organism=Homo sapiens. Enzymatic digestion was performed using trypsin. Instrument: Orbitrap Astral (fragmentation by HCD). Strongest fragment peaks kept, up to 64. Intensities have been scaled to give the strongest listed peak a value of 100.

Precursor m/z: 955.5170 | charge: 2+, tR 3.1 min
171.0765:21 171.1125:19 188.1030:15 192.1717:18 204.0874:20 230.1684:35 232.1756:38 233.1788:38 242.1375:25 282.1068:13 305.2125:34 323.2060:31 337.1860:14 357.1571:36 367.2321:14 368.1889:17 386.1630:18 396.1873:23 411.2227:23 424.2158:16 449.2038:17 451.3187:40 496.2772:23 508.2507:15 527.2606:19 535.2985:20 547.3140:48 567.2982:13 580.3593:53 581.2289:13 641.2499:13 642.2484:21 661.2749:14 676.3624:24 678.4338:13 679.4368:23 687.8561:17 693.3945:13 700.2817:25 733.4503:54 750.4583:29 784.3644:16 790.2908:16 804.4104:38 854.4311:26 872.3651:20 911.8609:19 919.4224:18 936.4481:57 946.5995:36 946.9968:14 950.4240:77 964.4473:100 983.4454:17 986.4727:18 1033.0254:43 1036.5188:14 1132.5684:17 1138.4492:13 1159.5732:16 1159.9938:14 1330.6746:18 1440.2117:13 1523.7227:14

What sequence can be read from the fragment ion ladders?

The precursor ion (m/z 955.5170, charge 2+) has a neutral mass of 1909.019 Da.

y ladder as read from the C-terminus, with water plus a proton (19.018) as the base:
y1 451.3187: +432.3009 = K(+304.21)
y2 580.3593: +129.0406 = E
y3 679.4368: +99.0775 = V
y4 750.4583: +71.0215 = A
The whole peptide (MH+) lies 1159.57 above the last y ion, matching residues not identified by this step

b ladder, read from the N-terminal end, beginning with a proton (1.007):
b2 547.3140: +546.3067 = possibly N + Q, after taking off the terminal +304.21
b3 676.3624: +129.0484 = E
b4 804.4104: +128.0480 = Q
b5 964.4473: +160.0369 = C(+57.02)
b? 1330.6746: +366.2273 = residues not identified by this step
Subtract the last b ion from the whole peptide (MH+, less water): 561.34 = possibly E + K(+304.21)

The complement of y 750.4583 lies 196.13 from b 964.4473: possibly P + V

Together the steps give [546.3067 Da]EQC(cam)[196.13 Da]AVEK(tmtpro), with each open stretch written as its mass.

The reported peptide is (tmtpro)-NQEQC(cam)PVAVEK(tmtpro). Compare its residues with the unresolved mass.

Gap 546.3067 -> (tmtpro)-NQ (546.309)
Gap 196.13 -> PV (196.121)
Calculated mass 1909.022 Da; observed 1909.019 Da.

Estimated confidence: 99%
Peak identities:
305.2125  intact tag
357.1571  int(C(cam)PV)
367.2321  int(PVAV)
451.3187  y1
496.2772  int(PVAVE)
547.3140  b2
580.3593  y2
676.3624  b3
679.4368  y3
733.4503  y4-17
750.4583  y4
804.4104  b4
936.4481  a5
946.5995  y6
946.9968  p-17^2
964.4473  b5
1330.6746  b9